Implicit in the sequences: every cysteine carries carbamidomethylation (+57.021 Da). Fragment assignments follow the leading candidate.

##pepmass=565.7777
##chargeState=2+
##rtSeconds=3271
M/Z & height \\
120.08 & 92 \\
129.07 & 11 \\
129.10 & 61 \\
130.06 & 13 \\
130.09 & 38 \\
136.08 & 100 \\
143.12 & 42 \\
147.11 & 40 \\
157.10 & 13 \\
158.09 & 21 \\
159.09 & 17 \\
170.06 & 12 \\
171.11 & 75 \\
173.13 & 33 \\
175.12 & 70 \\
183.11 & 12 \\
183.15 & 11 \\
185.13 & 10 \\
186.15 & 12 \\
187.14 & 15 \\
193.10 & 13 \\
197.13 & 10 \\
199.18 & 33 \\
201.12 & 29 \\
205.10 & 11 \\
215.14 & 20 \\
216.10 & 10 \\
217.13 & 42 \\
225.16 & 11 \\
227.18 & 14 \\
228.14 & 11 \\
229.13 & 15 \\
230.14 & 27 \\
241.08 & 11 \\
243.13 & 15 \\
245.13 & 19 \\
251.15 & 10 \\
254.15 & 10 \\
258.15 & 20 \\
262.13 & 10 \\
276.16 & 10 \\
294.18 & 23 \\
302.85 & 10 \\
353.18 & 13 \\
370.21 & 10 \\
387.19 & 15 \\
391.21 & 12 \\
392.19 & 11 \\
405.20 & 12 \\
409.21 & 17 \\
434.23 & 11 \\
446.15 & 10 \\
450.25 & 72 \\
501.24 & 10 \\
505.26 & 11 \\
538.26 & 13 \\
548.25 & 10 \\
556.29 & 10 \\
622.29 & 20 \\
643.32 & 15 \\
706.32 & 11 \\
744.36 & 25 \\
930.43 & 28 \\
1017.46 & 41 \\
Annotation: 120.08 (F immonium), 175.12 (y1), 1017.46 (y9), 173.13 (a2), 201.12 (b2), 930.43 (y8), 744.36 (y6), 158.09 (y1-NH3), 258.15 (b3), 245.13 (y2-NH3), 643.32 (y5), 387.19 (b4), 391.21 (y3-H2O), 183.11 (b2-H2O), 392.19 (y3-NH3), 556.29 (y4)
Peptide: ISGETSFFSR
Conf.: confident
Modified residues: none; Formula: C50H75N13O17; Theoretical neutral mass: 1129.5404 Da; Precursor error: +0.4 ppm; Explained intensity: 31%; Bond coverage: 7 of 9; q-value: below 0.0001; Observed mass: 1129.541 Da

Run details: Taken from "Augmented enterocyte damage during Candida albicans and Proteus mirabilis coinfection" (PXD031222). Species listed for the study: Candida albicans and Proteus mirabilis HI4320. Protease used: trypsin. Instrument = Q Exactive HF.